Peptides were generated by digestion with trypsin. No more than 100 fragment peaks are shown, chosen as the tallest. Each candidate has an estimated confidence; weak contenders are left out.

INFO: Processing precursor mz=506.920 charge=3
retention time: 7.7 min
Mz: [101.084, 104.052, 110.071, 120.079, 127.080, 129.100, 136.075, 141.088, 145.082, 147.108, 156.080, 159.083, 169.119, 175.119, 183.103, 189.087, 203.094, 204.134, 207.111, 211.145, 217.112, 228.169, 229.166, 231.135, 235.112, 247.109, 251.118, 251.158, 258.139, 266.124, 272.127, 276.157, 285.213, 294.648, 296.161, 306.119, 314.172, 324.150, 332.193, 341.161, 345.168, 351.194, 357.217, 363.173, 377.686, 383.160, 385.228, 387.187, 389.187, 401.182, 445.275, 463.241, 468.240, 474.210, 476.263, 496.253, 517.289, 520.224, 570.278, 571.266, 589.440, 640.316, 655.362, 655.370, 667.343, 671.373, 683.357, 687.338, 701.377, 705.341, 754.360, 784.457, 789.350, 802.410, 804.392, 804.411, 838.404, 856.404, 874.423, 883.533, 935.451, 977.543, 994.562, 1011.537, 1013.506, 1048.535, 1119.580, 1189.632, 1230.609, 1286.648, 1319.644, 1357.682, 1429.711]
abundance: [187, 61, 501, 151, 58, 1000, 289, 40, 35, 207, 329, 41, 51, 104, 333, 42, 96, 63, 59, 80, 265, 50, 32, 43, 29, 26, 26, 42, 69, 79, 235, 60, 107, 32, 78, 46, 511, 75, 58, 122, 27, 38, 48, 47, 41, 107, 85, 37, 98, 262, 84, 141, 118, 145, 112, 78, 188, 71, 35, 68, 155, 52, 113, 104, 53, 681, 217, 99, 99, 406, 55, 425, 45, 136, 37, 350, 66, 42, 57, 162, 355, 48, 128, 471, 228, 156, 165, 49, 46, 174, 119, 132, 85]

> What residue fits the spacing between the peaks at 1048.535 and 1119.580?
A residue mass of 71.037, that of alanine (A), matches the observed gap of 71.045.

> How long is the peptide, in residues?
14 residues long.

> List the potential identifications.
AQAEALMVGKDEEK (very high, 99%)

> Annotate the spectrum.
276.16: y2 | 520.22: y4 | 705.34: y6 | 804.41: y7 | 935.45: y8 | 1048.54: y9 | 1119.58: y10 | 1319.64: y12 | 387.19: y3-H2O | 687.34: y6-H2O | 1230.61: y11-H2O | 1429.71: y13-H2O | 383.16: b4-NH3 | 104.05: Imm-M

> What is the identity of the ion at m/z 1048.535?
m/z 1048.535 is labelled y9, which refers to the last 9 residues (LMVGKDEEK), charge 1+.

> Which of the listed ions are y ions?
y2, y4, y6, y7, y8, y9, y10 and y12.

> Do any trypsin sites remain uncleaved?
Total missed: 1 (after K10).